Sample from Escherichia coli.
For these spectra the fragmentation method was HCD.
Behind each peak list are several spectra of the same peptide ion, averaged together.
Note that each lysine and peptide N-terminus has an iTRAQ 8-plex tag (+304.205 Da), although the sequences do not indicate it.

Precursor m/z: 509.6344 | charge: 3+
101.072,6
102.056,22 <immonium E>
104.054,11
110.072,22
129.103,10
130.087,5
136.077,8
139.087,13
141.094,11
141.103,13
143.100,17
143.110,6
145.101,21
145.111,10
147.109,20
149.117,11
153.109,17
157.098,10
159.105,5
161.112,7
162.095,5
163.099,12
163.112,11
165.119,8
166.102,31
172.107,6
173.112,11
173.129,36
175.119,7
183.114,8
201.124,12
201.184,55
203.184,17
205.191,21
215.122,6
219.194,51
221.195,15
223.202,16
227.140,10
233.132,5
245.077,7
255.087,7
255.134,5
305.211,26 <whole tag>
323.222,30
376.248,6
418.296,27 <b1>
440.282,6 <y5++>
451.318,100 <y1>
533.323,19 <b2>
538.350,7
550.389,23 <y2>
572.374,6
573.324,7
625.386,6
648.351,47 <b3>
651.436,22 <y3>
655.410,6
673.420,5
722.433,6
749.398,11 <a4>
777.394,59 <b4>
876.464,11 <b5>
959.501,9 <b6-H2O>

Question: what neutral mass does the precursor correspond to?
The m/z less the proton mass (1.00728), all multiplied by 3, is 1525.881 Da.

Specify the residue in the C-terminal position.
Lysine, i.e. K.

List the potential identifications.
IDDEVTVK [0.99]

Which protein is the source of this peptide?
LexA repressor (lexA, P0A7C2), residues 149 to 156.

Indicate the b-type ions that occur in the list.
b1, b2, b3, b4 and b5.

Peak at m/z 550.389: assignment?
It is y2 at m/z 550.389: the last 2 residues (VK), charge 1+.

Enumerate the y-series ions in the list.
y1, y2, y3 and y5.